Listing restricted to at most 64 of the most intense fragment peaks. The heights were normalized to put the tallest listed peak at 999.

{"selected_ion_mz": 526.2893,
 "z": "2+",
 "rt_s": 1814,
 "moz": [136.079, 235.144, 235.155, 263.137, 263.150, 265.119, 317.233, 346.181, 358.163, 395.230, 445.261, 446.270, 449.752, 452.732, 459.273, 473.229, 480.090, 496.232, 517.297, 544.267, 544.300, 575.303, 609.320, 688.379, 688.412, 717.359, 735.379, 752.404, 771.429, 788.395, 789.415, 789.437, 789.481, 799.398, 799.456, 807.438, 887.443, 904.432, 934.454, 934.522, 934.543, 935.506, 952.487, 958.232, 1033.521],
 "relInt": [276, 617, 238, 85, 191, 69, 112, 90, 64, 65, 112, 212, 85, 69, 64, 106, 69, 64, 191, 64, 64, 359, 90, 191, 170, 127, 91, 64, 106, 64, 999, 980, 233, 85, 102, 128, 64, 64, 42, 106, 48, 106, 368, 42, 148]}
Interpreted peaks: 235.144: a2 | 263.137: b2 | 265.119: internal YT | 346.181: b3-H2O | 358.163: internal EEV | 395.230: y7++ | 446.270: y4 | 459.273: b4-H2O | 473.229: internal TLEE | 517.297: precursor-H2O++ | 575.303: y5 | 688.379: y6 | 717.359: b6-H2O | 735.379: b6 | 771.429: y7-H2O | 789.437: y7 | 887.443: b8-H2O | 934.454: y8-H2O | 935.506: y8-NH3 | 952.487: y8
Possible identities:
* VYTLEEVAK | firm, 99%
Elemental formula: C48H78N10O16; Mass error: +4.1 ppm; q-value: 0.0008; Precursor neutral mass: 1050.564 Da; Residues the ladder does not order: V7-K9

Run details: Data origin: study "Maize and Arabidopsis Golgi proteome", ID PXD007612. Organisms in this study: Arabidopsis thaliana and Zea mays. The sample was digested using trypsin. What were the spectra measured on? TripleTOF 5600.